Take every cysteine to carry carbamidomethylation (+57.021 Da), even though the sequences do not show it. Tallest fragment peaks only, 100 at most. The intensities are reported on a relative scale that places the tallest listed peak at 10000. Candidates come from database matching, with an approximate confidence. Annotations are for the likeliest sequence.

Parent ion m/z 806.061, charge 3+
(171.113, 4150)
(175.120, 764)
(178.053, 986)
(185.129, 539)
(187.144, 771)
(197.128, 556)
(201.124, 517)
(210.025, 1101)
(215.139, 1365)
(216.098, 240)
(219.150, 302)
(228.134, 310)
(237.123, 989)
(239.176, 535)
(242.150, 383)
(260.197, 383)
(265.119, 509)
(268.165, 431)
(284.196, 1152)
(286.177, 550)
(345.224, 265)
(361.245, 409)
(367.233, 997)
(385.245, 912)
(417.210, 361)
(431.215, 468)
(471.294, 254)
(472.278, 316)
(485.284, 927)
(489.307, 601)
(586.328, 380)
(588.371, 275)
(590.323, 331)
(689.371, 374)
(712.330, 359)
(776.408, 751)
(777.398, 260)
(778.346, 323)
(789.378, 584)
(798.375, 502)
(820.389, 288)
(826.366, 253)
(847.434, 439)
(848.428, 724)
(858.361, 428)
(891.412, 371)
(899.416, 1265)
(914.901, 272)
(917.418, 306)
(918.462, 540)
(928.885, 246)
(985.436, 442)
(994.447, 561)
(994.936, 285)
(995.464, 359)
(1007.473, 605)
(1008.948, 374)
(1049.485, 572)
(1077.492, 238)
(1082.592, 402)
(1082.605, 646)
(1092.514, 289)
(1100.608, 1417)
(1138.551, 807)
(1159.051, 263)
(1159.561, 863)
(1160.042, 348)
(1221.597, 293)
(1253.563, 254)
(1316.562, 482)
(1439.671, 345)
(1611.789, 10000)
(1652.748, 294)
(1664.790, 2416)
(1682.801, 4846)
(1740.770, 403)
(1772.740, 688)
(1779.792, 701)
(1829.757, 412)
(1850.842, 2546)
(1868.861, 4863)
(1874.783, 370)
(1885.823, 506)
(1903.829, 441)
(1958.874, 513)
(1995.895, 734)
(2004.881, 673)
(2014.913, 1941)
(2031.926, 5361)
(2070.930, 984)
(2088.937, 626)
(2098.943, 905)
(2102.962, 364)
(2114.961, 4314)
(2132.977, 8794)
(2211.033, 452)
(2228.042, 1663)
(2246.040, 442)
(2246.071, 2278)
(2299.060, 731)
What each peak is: y1 = 175.120, y3 = 345.224, y8 = 994.447, y17 = 2031.926, y18 = 2132.977, y19 = 2246.071, y20^2 = 1159.051, b2 = 171.113, b3 = 284.196, b4 = 385.245, y17-NH3 = 2014.913, y17-H2O^2 = 1007.473, y18-H2O = 2114.961, y19-H2O = 2228.042, y20-H2O = 2299.060, b4-H2O = 367.233, internal-ALT-H2O = 268.165, internal-ALT = 286.177
Putative IDs:
* VALTLPCAHVVTCGRCM[+15.9949]EGIR	90%
Elemental formula: C99H170N32O30S4; Share of listed intensity explained: 36%; Organism: Chlamydomonas reinhardtii; Residues whose order the peaks leave open: L5-C13, G14-E18, G19-I20

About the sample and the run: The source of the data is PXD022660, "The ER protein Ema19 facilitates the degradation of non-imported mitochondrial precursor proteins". Species in the dataset: Chlamydomonas reinhardtii and Saccharomyces cerevisiae. Sample details: material: cell lysate; medium: full medium with 2% glucose; extract: GFP-Trap co-immunoprecipitation, on-bead tryptic digest. Protease: trypsin. Measurements were performed with Q Exactive HF as the instrument. The peak lists were processed by MaxQuant, which moves fragments of known charge to their 1+ m/z.